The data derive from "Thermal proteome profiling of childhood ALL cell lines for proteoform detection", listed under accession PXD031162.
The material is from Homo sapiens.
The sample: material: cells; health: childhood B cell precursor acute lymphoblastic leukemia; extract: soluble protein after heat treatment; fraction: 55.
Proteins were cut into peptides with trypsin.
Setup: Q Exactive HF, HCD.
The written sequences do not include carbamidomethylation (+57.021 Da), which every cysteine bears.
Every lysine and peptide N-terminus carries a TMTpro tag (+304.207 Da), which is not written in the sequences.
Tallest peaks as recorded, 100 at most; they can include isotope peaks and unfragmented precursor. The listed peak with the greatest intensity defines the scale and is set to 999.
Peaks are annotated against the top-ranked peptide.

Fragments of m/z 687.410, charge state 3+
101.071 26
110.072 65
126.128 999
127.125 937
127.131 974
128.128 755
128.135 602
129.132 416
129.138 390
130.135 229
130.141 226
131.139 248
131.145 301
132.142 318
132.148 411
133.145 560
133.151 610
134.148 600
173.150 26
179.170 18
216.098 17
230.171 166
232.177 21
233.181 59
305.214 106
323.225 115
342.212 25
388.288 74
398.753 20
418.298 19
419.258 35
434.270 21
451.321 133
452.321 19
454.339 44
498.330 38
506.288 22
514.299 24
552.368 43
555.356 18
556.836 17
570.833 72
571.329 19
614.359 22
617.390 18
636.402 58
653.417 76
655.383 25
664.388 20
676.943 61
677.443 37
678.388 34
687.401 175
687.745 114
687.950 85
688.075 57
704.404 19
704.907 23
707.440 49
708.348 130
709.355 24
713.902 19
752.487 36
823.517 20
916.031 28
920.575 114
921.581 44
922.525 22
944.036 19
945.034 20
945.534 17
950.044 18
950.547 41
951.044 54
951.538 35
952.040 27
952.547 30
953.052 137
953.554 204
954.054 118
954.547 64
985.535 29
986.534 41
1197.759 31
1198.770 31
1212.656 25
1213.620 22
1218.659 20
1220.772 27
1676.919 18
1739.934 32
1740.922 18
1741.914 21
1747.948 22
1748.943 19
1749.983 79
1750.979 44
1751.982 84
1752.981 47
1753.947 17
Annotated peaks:
451.321: y1
552.368: y2
653.417: y3
752.487: y4
823.517: y5
920.575: y6
676.943: y7(2+)
419.258: b1
506.288: b2
708.348: b4
570.833: b5(2+)
704.404: b8(2+)
305.214: cleaved tag
126.128: tag reporter
127.125: tag reporter
127.131: tag reporter
128.128: tag reporter
128.135: tag reporter
129.132: tag reporter
129.138: tag reporter
130.135: tag reporter
130.141: tag reporter
131.139: tag reporter
131.145: tag reporter
132.142: tag reporter
132.148: tag reporter
133.145: tag reporter
133.151: tag reporter
134.148: tag reporter
452.321: y1 13C
677.443: y7(2+) 13C
704.907: b8(2+) 13C
709.355: b4 13C
921.581: y6 13C
Interpretation: NSSN[+0.9840]KPAVTTK (confidence 99%)
PTMs: deamidation on N4
Intensity explained: 76%
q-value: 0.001
Organism: Homo sapiens
Order not fixed by the main ion series: S3-N4